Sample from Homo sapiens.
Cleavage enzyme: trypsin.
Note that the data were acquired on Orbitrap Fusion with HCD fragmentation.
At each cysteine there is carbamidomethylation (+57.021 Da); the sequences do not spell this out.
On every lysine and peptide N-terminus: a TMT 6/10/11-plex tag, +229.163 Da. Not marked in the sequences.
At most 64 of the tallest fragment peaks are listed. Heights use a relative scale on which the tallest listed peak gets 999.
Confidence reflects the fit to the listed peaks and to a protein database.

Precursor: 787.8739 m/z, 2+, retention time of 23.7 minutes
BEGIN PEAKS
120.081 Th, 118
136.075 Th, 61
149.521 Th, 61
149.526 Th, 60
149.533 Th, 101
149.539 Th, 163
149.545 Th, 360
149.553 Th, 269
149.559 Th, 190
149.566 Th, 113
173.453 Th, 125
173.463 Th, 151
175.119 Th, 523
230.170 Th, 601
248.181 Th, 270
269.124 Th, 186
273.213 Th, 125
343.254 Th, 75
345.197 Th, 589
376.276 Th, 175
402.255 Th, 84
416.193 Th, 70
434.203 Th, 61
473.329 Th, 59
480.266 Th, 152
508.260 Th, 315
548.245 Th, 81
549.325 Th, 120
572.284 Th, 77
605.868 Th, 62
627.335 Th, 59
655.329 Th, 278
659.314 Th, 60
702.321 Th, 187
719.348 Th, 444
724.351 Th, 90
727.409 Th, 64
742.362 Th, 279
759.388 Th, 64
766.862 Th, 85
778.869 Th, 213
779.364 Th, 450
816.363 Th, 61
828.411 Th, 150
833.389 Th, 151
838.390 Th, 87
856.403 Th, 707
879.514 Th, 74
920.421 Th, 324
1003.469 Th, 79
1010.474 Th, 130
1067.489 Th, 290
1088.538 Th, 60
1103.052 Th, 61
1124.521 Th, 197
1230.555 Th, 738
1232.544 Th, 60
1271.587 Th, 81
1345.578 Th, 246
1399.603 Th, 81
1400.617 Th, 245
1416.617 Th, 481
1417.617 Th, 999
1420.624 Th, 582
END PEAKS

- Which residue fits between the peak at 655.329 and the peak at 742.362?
  Subtraction gives 87.033, which matches the residue mass of serine (S) (87.032).

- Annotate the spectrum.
  y1 +R 175.119
y6 719.348
y7 +N 833.389
y8 +S 920.421
y9 +F 1067.489
y10 +Y 1230.555
b1 +D 345.197
b2 +Y 508.260
b3 +F 655.329
b4 +S 742.362
b5 +N 856.403
b7 +PG 1010.474
b8 +N 1124.521
b9 +F 1271.587
y3-NH3 434.203
y4-NH3 548.245
y6-NH3 702.321
y7-NH3 816.363
b4-H2O 724.351
b5-H2O 838.390
a2 480.266
a3 627.335
a5 828.411
p-H2O++ 778.869
p-NH3++ 779.364
int(NPG) 269.124
int(PGNF) 416.193
F immonium 120.081
Y immonium 136.075
tag ion 230.170

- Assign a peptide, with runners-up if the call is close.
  {"DYFSNPGNFER": 0.99}

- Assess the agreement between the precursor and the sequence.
  Since the calculated m/z is 787.8755, the error works out to -2.0 ppm.

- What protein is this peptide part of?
  RAB11-binding protein RELCH (RELCH, Q9P260), residues 129 to 139.